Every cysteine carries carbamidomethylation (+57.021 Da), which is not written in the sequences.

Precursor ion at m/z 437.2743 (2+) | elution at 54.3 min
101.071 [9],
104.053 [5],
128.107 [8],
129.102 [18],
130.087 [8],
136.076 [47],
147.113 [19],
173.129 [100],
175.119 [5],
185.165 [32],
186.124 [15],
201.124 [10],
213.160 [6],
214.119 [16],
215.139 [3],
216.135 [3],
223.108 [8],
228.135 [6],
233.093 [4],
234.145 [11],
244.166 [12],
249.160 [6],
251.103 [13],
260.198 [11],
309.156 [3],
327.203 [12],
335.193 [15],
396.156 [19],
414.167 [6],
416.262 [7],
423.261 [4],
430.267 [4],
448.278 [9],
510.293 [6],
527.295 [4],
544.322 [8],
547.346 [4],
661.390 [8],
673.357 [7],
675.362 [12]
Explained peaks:
m/z 147.113: y1
m/z 234.145: y2
m/z 335.193: y3
m/z 448.278: y4
m/z 547.346: y5
m/z 661.390: y6
m/z 213.160: b2
m/z 327.203: b3
m/z 129.102: y1-18
m/z 130.087: y1-17
m/z 216.135: y2-18
m/z 430.267: y4-18
m/z 185.165: a2
Top hit: VINVLTSK
Confidence: confident
Mods: none | Monoisotopic mass: 872.5331 Da | Cleavages seen: 6 of 7 | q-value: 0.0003 | Protein's organism: Fusobacterium nucleatum | Precursor neutral mass: 872.534 Da

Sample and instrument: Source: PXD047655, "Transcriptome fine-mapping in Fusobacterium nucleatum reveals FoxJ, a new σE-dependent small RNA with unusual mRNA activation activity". Sampled organism(s): Fusobacterium nucleatum subsp. nucleatum ATCC 23726. Conditions of this sample: strain: ATCC 23726; material: cells; genome: NZ_CP028109.1. Protease: trypsin. The peptide ions were fragmented by HCD; the mass spectrometer was Orbitrap Fusion.